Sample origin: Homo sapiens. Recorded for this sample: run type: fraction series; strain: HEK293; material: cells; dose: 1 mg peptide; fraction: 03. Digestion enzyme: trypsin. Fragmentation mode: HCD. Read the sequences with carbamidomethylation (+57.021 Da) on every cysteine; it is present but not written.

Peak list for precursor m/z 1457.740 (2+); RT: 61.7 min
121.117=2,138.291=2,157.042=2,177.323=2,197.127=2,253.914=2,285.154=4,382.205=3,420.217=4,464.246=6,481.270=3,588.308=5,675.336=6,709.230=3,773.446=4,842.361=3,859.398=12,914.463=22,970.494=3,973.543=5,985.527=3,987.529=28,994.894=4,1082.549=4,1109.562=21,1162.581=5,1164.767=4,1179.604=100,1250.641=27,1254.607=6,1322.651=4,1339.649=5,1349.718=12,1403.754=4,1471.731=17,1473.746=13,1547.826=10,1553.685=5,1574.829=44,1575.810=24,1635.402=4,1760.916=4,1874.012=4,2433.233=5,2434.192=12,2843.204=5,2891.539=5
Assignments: 420.217 (y4); 588.308 (y6 +PA); 675.336 (y7 +S); 914.463 (y10 +PAA); 1082.549 (y12 +PA); 1179.604 (y13 +P); 1250.641 (y14 +A); 1349.718 (y15 +V); 1574.829 (y17 +PQ); 2433.233 (y25); 285.154 (b3 +IGN); 382.205 (b4 +P); 481.270 (b5 +V); 1339.649 (b13); 1162.581 (y13-NH3); 464.246 (b5-NH3); 197.127 (internal PV)
Sequence: IGNPVPYNEGLGQPQVAPPAPAASPAASSR as its M+1 isotope
Conf.: 90%
Modifications: none | Molecular formula: C128H201N37O41 | Calculated mass: 2912.4781 Da | Bond coverage: 12 of 29 | Protein match: Replication protein A 70 kDa DNA-binding subunit (RPA1, P27694) | Location: 112-141 | Organism: Homo sapiens